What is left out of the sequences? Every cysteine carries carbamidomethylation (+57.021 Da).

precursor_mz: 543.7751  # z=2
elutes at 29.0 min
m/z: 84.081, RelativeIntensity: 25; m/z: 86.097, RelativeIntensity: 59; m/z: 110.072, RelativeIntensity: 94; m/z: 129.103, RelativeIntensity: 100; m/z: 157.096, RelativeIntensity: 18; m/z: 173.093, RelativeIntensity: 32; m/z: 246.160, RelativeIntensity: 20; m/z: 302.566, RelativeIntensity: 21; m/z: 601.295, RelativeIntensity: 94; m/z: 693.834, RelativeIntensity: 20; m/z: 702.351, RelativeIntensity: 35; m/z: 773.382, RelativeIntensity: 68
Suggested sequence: EAIATPEEAR (90%)
Formula: C45H75N13O18
Calculated monoisotopic mass: 1085.5353 Da
Cleavages seen: 4 of 9
Protein match: Helix-turn-helix domain-containing protein (NMQ05_12465, A0ACD4B2Q4)
Precursor neutral mass: 1085.536 Da
Order not fixed by the main ion series: E1-I3, P6-E8, A9-R10
Interpreted peaks: 246.16 -> y2+ +AR; 601.30 -> y5+ +PEE; 702.35 -> y6+ +T; 773.38 -> y7+ +A; 173.09 -> a2+; 86.10 -> L/I immonium

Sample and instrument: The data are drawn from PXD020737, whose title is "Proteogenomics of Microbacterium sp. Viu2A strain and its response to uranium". Sample source (organism): Microbacterium sp. Conditions of this sample: strain: Viu2A. Cleavage enzyme: trypsin. The spectra were recorded on Q Exactive HF.